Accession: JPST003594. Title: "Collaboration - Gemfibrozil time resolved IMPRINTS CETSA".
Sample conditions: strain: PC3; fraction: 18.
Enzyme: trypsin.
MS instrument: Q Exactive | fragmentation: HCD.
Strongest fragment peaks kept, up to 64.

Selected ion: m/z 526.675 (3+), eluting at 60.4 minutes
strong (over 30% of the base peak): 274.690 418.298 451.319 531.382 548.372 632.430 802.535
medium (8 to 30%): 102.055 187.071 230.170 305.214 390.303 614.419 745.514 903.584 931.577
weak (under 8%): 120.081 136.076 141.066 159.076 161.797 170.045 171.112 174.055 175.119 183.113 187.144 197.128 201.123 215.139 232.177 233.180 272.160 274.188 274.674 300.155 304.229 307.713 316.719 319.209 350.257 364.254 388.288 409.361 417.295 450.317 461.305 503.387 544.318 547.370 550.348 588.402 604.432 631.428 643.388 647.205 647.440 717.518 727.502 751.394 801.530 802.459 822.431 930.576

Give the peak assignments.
{"451.319": "y(1)", "548.372": "y(2)", "274.690": "y(2)++", "647.440": "y(3)", "418.298": "b(1)", "531.382": "b(2)", "632.430": "b(3)", "745.514": "b(4)", "802.535": "b(5)", "931.577": "b(6)", "614.419": "b(3)-H2O", "727.502": "b(4)-H2O", "390.303": "a(1)", "503.387": "a(2)", "604.432": "a(3)", "717.518": "a(4)", "903.584": "a(6)", "159.076": "internal GE-CO", "171.112": "internal LG", "187.071": "internal GE", "187.144": "internal LT-CO", "197.128": "internal VP", "215.139": "internal LT", "272.160": "internal TLG", "300.155": "internal LGE", "102.055": "immonium E", "305.214": "cleaved tag"}

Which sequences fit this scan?
(+304.21)-ILTLGEVPK(+304.21)
Confidence: 99%
Also possible: nothing close

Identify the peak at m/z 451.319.
Peak m/z 451.319 -> y(1): the last residue (K), charge 1+.